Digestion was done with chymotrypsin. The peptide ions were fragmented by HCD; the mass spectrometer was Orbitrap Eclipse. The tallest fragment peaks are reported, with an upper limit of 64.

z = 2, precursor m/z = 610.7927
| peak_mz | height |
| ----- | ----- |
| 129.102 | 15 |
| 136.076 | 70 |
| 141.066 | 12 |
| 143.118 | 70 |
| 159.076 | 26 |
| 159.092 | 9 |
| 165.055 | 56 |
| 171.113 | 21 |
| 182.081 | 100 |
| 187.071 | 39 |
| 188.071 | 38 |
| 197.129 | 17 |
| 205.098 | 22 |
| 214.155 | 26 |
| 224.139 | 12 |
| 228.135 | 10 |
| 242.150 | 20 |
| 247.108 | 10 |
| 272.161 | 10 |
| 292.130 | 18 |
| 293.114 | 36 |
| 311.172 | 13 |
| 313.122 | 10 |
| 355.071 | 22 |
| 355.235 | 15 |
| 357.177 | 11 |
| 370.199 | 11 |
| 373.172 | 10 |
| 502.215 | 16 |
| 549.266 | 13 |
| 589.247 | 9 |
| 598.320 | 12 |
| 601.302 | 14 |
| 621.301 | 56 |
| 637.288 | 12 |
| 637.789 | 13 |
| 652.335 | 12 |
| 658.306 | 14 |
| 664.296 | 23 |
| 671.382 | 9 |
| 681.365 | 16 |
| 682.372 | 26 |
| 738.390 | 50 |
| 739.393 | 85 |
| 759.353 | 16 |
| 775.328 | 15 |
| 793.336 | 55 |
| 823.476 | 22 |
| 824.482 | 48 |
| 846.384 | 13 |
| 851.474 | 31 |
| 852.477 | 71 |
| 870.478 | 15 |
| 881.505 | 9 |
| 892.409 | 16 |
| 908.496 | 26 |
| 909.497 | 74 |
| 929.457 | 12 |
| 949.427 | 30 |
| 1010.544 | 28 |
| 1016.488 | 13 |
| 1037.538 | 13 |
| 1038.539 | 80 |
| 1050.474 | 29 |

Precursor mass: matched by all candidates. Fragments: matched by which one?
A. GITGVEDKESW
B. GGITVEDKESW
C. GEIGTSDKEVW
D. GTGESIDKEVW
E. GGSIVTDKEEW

A; GITGVEDKESW.

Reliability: secure, 99%
Explained peaks:
- a2, 143.118
- imm. W, 159.092
- b2, 171.113
- y1, 205.098
- b3, 272.161
- y2, 292.130
- b4-H2O, 311.172
- internal EDK, 373.172
- internal EDKE, 502.215
- y4, 549.266
- y5, 664.296
- y6-H2O, 775.328
- y6, 793.336
- y7, 892.409
- b9, 929.457
- y8, 949.427
- b10, 1016.488
- y9, 1050.474